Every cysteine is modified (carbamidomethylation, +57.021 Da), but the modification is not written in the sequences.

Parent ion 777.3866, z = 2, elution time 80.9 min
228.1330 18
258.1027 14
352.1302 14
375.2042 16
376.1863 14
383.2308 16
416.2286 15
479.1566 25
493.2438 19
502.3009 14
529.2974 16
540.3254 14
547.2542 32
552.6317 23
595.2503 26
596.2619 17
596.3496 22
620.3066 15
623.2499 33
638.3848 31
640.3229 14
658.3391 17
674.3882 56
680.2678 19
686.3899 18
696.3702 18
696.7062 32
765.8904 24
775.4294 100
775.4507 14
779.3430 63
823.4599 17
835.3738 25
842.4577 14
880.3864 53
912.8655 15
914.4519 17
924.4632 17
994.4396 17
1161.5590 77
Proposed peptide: GDGMYVGVTPALFIN
Estimated confidence: 0.90
Precursor error: -0.6 ppm; Share of listed intensity explained: 49%; Cleavages seen: 5 of 14; Species: Flavobacterium johnsoniae; Observed mass: 1552.759 Da; Termini: one end was not made by the enzyme
Fragment ions:
y2-H2O	228.1330
internal-GMY	352.1302
y3-H2O	375.2042
y3-NH3	376.1863
internal-TPAL	383.2308
a6	595.2503
b6	623.2499
y6	674.3882
b7	680.2678
y7	775.4294
b8	779.3430
b9	880.3864
b12	1161.5590

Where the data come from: This one is from Flavobacterium johnsoniae. Sample conditions: medium: CYE medium. Proteolysis: trypsin. The instrument was timsTOF Pro.